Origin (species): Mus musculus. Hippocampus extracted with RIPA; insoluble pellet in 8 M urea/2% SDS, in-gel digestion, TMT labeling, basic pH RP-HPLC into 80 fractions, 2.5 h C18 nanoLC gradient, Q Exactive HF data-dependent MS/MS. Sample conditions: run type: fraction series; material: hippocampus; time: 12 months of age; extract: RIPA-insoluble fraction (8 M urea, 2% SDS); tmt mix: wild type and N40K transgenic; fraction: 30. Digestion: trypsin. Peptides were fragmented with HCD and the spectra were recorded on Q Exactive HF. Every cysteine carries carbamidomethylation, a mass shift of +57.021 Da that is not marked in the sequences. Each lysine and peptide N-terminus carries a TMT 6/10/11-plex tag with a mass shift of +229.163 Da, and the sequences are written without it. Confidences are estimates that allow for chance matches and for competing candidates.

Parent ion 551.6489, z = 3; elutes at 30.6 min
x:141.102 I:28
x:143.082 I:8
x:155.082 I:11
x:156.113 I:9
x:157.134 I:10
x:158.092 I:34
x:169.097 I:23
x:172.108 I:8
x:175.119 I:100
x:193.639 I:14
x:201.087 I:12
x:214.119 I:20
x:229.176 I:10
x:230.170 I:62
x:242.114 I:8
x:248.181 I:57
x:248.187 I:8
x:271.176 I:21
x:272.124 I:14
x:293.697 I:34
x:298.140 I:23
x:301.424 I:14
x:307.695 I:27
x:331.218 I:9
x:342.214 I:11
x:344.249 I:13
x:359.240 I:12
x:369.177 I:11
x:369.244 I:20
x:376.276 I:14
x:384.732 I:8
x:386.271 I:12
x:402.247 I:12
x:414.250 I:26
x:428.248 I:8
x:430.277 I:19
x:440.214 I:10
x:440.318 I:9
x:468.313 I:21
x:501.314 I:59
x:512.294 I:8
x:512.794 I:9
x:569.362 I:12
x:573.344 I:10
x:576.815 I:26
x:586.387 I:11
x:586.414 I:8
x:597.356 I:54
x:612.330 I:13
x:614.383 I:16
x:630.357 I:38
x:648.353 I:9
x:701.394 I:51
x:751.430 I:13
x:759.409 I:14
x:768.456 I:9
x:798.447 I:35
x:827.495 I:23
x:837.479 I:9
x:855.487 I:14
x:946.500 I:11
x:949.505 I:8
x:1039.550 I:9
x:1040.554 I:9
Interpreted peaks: 175.119 y1, 230.170 intact tag, 501.314 y5, 597.356 b3-NH3, 701.394 y7, 630.357 y6, 798.447 y8, 158.092 y1-NH3, 141.102 internal-PA-CO, 307.695 b3 2+, 576.815 b9 2+, 169.097 internal-PA, 827.495 a6, 298.140 internal-PAE, 271.176 y2-NH3, 468.313 b2-NH3, 214.119 internal-AAA, 430.277 y4, 614.383 b3, 855.487 b6, 193.639 b1 2+, 272.124 internal-AEA, 612.330 b10 2+, 751.430 b5-NH3, 386.271 b1, 359.240 y3, 201.087 internal-AE, 155.082 internal-PG, 586.387 a3, 369.177 internal-PAEA, 342.214 y3-NH3, 440.214 internal-PAEAA, 512.794 b8 2+ M+1, 837.479 b6-H2O, 1040.554 y11 M+1, 768.456 b5, 1039.550 y11, 143.082 internal-AA, 428.248 b6 2+, 384.732 b5 2+, 512.294 b8 2+, 242.114 internal-PGS
Candidate peptides:
- RVEPGSPAEAAALR: almost certain, 99%
PTMs: only the fixed ones | Matched intensity: 74% | Precursor neutral mass: 1651.925 Da | Residues whose order the peaks leave open: V2-E3, P4-G5, A12-L13